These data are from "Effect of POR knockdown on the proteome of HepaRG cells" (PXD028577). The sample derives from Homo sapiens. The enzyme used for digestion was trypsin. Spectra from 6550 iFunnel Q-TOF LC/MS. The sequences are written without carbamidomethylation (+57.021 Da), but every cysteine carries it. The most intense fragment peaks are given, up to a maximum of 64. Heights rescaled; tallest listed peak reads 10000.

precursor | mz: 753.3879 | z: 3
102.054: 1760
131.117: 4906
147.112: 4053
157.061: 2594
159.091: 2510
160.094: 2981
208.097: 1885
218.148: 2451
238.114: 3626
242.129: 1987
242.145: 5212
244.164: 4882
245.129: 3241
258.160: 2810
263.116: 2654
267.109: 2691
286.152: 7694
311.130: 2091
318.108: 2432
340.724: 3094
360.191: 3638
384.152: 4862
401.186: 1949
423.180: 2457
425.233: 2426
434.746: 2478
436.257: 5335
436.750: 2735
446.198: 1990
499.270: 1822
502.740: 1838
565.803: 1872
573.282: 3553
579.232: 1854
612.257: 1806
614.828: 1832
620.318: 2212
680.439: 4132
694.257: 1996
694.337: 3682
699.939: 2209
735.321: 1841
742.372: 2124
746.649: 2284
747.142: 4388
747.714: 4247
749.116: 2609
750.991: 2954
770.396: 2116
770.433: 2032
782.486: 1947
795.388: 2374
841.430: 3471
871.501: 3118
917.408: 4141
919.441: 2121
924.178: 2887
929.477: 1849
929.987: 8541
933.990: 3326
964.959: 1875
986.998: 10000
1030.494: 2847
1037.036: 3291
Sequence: none found
Observed mass: 2257.142 Da